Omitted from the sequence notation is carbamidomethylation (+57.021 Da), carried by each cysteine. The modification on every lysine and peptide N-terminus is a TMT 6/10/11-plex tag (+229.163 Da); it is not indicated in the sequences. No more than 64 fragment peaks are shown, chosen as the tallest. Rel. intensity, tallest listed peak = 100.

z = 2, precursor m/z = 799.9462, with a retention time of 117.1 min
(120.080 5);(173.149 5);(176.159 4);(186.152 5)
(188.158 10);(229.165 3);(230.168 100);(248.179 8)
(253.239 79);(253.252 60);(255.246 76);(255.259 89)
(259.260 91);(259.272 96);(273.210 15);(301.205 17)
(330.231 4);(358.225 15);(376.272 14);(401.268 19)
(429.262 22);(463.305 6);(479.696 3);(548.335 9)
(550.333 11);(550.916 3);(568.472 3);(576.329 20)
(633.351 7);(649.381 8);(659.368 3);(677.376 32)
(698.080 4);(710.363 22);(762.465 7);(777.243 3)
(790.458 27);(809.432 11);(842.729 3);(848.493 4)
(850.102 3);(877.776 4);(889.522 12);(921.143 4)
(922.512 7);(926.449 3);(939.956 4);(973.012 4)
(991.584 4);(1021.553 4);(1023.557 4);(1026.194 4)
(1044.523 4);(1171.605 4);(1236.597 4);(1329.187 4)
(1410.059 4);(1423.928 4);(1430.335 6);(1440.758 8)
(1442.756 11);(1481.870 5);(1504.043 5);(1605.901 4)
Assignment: AGAFTLVCSSK
Match probability: 99%
Modified residues: only the fixed ones
Theoretical neutral mass: 1597.8904 Da
Precursor error: -7.8 ppm
Matched intensity: 38%
Cleavages seen: 10 of 10
Source protein: Aspartate aminotransferase (MGAL_10B071831, A0A8B6G9A0)
Protein positions: 286-296
Measured neutral mass: 1597.878 Da
Fragment matches: intact tag 230.168 | b5 677.376 | b6 790.458 | y4 710.363 | b3 429.262 | b4 576.329 | a3 401.268 | b1 301.205 | a1 273.210 | b2 358.225 | y1 376.272 | b7 889.522 | y3 550.333 | y5 809.432 | a4 548.335 | a5 649.381 | a6 762.465 | y6 922.512 | y2 463.305 | imm. F 120.080 | a2 330.231 | y7 1023.557 | b5-H2O 659.368

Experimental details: The biological material was derived from Mytilus galloprovincialis. Sample conditions: material: oocytes; multiplexed conditions: seawater control, DMSO 1.5 M, ethylene glycol 1.5 M, each cryoprotectant with flash freezing or monitored slow freezing; fraction: 7. Cleavage enzyme: trypsin. Analysis was carried out on LTQ Orbitrap Elite.